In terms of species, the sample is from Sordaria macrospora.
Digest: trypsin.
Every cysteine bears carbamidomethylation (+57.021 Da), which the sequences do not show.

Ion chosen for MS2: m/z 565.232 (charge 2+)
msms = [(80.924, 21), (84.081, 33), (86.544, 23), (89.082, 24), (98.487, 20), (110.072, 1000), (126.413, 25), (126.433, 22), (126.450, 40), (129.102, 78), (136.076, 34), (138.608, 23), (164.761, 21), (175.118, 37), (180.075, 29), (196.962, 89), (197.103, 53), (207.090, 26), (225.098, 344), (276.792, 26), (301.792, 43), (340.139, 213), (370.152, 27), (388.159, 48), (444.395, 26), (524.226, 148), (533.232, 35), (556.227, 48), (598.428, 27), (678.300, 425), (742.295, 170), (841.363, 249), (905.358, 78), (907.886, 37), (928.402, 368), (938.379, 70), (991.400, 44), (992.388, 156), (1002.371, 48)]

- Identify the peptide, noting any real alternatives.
  HSYPM[Oxidation]CYR
Confidence: almost certain

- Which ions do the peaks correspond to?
  110.072 is H immonium, 678.300 is y5-CH4SO, 225.098 is b2, 841.363 is y6-CH4SO, 742.295 is y5, 992.388 is y7, 905.358 is y6, 197.103 is a2, 388.159 is b3, 556.227 is p-H2O(2+), 175.118 is y1, 533.232 is p-CH4SO(2+), 136.076 is Y immonium, 370.152 is b3-H2O

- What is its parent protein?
  Isoleucine--tRNA ligase, cytoplasmic (SMACR_07812, A0A8S8ZH26), residues 391 to 398.

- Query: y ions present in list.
  y1, y5, y6 and y7.

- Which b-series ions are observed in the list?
  b2 and b3.

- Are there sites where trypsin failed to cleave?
  There are none.